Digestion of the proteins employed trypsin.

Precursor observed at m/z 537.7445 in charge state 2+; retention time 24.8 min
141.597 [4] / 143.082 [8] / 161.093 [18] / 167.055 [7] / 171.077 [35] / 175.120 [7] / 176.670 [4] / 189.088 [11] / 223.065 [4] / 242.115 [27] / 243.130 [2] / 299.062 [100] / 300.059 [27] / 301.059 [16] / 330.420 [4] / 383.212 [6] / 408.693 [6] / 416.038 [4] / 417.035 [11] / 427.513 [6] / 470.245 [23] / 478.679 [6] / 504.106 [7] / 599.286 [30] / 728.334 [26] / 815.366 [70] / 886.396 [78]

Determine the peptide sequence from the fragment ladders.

The precursor ion (m/z 537.7445, charge 2+) has a neutral mass of 1073.474 Da.

In the y series, reading runs from the C-terminus and begins at water plus a proton (19.018):
y1 175.120: +156.102 = R
y3 383.212: +208.092 = perhaps A + H (order unknown)
y4 470.245: +87.033 = S
y5 599.286: +129.041 = E
y6 728.334: +129.048 = E
y7 815.366: +87.032 = S
y8 886.396: +71.030 = A
Last y ion to MH+: 188.09 = perhaps S + T (order unknown)

Partial sequence: (188.09 Da)ASEES(208.092 Da)R.

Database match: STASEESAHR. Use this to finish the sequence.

ST weighs 188.080, for the gap of 188.09.
AH weighs 208.096, for the gap of 208.092.
Its calculated mass is 1073.474 Da, and the precursor gives 1073.474.

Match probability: 99%
Peak assignments: 886.396 (y8) | 815.366 (y7) | 171.077 (b2-H2O) | 599.286 (y5) | 242.115 (b3-H2O) | 728.334 (y6) | 470.245 (y4) | 161.093 (a2) | 189.088 (b2) | 175.120 (y1) | 383.212 (y3)